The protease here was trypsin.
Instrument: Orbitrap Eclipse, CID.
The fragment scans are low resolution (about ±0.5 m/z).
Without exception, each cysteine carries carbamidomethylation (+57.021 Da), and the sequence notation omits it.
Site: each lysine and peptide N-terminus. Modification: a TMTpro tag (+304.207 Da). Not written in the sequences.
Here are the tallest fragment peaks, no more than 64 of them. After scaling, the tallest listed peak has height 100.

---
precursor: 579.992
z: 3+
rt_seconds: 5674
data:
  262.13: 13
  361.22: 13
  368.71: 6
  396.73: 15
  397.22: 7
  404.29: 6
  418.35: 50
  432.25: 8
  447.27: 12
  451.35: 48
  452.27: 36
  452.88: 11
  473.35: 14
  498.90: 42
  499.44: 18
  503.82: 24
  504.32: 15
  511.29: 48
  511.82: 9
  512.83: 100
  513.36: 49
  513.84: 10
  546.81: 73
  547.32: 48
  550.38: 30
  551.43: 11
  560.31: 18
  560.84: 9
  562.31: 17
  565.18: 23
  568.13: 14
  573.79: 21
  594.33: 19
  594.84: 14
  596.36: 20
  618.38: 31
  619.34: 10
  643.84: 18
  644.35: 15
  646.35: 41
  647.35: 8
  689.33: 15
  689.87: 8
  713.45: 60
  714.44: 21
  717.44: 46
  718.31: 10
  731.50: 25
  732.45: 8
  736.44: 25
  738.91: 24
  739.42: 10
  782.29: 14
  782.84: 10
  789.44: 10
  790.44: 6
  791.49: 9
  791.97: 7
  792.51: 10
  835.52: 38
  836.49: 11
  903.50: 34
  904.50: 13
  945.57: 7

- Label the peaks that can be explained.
  y2	262.13
y3	361.22
y4	432.25
y5	547.32
y6	646.35
y7	717.44
y8	903.50
b4	736.44
b4^2	368.71
b5	835.52
b6^2	511.29
b7^2	546.81
b8^2	596.36
b10^2	689.87
b11^2	738.91
a2	447.27
a3	594.33
y6 M+1	647.35
y7 M+1	718.31
b5 M+1	836.49
y8 M+1	904.50

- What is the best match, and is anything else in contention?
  {"GLFNVWAVDAVSR": 0.99}

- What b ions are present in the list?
  b4, b5, b6, b7, b8, b10 and b11.